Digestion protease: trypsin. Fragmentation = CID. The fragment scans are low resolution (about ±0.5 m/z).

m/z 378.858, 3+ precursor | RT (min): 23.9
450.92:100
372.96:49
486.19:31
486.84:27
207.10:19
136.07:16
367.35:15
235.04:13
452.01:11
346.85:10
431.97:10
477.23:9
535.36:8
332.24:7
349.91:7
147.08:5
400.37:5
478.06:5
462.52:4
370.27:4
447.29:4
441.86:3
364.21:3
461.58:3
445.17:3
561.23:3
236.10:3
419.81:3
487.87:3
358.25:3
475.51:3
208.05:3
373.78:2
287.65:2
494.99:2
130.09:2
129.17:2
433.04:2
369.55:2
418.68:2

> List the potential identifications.
YATTHEWVK, very high, 99%

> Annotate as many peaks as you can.
| m/z | ion |
|---|---|
| 450.92 | y7++ |
| 372.96 | p-H2O+++ |
| 486.19 | y8++ |
| 207.10 | a2+ |
| 136.07 | immonium Y |
| 235.04 | b2+ |
| 431.97 | y3+ |
| 477.23 | y8-H2O++ |
| 147.08 | y1+ |
| 400.37 | y6++ |
| 445.17 | b7++ |
| 561.23 | y4+ |
| 287.65 | b5++ |
| 433.04 | y3+ isotope |

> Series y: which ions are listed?
y1, y3, y4, y6, y7 and y8.

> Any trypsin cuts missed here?
None.

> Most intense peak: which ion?
For m/z 450.92, the assignment is y7++: the last 7 residues (TTHEWVK), charge 2+.

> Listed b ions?
b2, b5 and b7.